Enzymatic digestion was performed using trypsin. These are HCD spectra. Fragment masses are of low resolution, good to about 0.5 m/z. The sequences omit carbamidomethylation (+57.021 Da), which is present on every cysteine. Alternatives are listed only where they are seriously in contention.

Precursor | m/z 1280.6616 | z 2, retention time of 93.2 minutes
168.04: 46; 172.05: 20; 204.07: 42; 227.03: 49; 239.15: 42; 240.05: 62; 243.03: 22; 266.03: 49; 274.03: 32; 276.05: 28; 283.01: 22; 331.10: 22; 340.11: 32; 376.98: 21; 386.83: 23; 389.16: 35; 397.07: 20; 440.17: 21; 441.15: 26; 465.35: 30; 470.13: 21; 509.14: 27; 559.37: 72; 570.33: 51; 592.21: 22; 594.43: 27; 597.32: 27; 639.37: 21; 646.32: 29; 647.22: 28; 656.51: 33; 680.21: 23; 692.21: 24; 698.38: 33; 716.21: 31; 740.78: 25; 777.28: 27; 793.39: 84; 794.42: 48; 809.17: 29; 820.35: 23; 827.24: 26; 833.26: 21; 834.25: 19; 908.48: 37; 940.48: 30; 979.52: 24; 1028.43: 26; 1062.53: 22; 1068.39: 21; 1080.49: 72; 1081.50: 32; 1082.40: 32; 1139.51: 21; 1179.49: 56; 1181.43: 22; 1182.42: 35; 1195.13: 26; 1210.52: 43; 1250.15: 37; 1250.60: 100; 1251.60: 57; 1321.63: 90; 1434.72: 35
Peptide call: [+43.0058]-QKPELTEEQLAAVTADFSGLLEK - 35% / something else - 65%
Precursor neutral mass: 2559.309 Da
Annotation:
b1: 172.05
y2: 276.05
b2-17: 283.01
y3: 389.16
b3: 397.07
b4-17: 509.14
y5: 559.37
b5: 639.37
y6: 646.32
y7: 793.39
y7 isotope: 794.42
y8: 908.48
y9: 979.52
y10-18: 1062.53
y10: 1080.49
y10 isotope: 1081.50
y11: 1179.49
y22^2: 1195.13
y12: 1250.60
y12 isotope: 1251.60
y13: 1321.63
y14: 1434.72